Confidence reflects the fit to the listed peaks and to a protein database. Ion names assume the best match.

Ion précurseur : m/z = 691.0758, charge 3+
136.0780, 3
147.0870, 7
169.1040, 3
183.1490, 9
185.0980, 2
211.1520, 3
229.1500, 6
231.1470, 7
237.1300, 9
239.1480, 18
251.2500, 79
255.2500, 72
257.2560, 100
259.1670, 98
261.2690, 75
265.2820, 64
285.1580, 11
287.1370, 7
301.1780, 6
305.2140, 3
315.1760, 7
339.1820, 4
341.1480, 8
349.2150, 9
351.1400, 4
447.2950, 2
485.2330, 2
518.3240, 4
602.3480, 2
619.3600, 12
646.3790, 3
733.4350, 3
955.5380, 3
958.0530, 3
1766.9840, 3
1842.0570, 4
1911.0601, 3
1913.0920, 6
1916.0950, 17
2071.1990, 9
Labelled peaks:
y5	619.36
b2	447.30
b3	518.32
b5	646.38
y5-H2O^2	301.18
y11-NH3^2	733.44
intact tag	305.21
Likeliest peptide: (tmtpro)-AAAAGSTSVK(tmtpro)PIFSR
ID confidence: tentative, 60%
Close rivals: other (tentative, 40%)
Neutral mass: 2070.206 Da

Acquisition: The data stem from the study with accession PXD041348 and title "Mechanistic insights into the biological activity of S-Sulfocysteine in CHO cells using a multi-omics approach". The specimen is from Cricetulus griseus. Experimental condition: run type: fraction series; strain: CHO-K1 GS; material: cells; extract: tryptic peptides, high pH reversed-phase fraction; fraction: fraction 4. Proteins were subjected to digestion with trypsin. Mass spectrometer used: timsTOF Pro.